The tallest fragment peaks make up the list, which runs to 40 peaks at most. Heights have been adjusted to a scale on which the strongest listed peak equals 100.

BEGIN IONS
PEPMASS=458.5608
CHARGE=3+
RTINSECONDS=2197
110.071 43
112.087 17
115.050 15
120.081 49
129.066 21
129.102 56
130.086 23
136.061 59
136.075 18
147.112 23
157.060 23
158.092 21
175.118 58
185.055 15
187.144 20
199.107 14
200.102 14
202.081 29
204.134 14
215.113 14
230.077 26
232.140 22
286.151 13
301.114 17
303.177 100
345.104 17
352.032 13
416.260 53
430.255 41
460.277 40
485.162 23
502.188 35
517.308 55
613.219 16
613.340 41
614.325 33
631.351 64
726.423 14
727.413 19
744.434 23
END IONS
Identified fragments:
112.087: imm(R-NH3)
129.066: int(AG)
158.092: y_1-NH3
175.118: y_1
185.055: b_2-NH3
200.102: int(AQ)
202.081: b_2
215.113: y_2-NH3
230.077: int(ND)
232.140: y_2
286.151: y_3-NH3
301.114: int(DNA)
303.177: y_3
416.260: y_4
485.162: b_5-NH3
502.188: b_5
517.308: y_5
613.219: b_6-NH3
613.340: y_6-H2O
614.325: y_6-NH3
631.351: y_6
726.423: y_7-H2O
727.413: y_7-NH3
744.434: y_7
Candidate: SNDNAQINTLAGR, very high, 99%
Mods: none
Molecular formula: C54H92N20O22
Precursor error: -6.5 ppm
Intensity explained: 61%
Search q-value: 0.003

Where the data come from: Experimental condition: organism: Brassica napus; material: rapeseed protein isolate; extract: alkaline extraction, acid precipitation, soluble at pH 7.2, ultrafiltration 3 kDa. Peptides were generated by digestion with trypsin. Peptides were fragmented with HCD and the spectra were recorded on Orbitrap Exploris 480.